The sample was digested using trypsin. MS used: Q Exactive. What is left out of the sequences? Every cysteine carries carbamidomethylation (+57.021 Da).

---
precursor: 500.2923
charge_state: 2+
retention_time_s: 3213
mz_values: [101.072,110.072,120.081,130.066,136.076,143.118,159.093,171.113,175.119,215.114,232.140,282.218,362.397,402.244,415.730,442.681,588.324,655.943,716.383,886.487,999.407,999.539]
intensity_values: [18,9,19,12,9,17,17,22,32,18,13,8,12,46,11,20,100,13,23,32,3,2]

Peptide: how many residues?
Peptide length = 9 residues.

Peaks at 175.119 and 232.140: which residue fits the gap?
Between the peaks lies a gap of 57.021, matching glycine (G), for which the residue mass is 57.021.

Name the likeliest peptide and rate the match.
IGLQWAVGR
Match probability: 0.99

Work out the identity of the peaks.
101.072: imm. Q | 143.118: a2 | 159.093: imm. W | 171.113: b2 | 175.119: y1 | 215.114: y2-NH3 | 232.140: y2 | 402.244: y4 | 588.324: y5 | 716.383: y6 | 886.487: y8

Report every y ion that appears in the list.
y1, y2, y4, y5, y6 and y8.

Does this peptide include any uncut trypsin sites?
Zero.

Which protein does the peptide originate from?
Uncharacterized protein (HMPREF9195_02279, A0AA87TE37, Treponema medium), residues 107 to 115.

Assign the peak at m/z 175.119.
Peak m/z 175.119 -> y1: the last residue (R), charge 1+.